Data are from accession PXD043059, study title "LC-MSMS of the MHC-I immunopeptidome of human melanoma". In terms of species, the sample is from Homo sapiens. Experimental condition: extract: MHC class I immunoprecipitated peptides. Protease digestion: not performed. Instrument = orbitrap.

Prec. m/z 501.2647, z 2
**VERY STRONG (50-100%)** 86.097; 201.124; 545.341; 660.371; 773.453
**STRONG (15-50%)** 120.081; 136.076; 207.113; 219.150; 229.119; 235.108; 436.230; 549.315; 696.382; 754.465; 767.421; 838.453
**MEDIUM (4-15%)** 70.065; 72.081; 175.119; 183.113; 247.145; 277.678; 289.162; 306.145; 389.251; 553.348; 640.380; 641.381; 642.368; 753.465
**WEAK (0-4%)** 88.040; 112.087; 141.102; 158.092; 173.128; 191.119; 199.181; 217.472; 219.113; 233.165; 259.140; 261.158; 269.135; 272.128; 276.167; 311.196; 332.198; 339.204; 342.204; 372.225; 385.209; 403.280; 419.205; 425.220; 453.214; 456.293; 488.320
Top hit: YAAFIFGGR (firm)
Modifications: none
Elemental formula: C49H68N12O11
Precursor mass error: +1.8 ppm
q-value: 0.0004
From protein: Very long chain fatty acid elongase 6 (ELOVL6, Q9H5J4)
Residues: 40-48
Species: Homo sapiens
Residues the ladder does not order: none
Interpreted peaks:
mz,ion
175.12,y1
289.16,y3
436.23,y4
549.32,y5
696.38,y6
767.42,y7
838.45,y8
235.11,b2
306.15,b3
453.21,b4
158.09,y1-NH3
419.21,y4-NH3
207.11,a2
425.22,a4
191.12,int AF-CO
219.11,int AF
233.17,int FI-CO
261.16,int FI
332.20,int AFI
86.10,L/I immonium
112.09,R-NH3 immonium
120.08,F immonium
136.08,Y immonium
Probable co-eluting peptide: FVISPPALR (2+), giving b2 247.15, y4 456.29, y5 553.35, y6 640.38, y7 753.47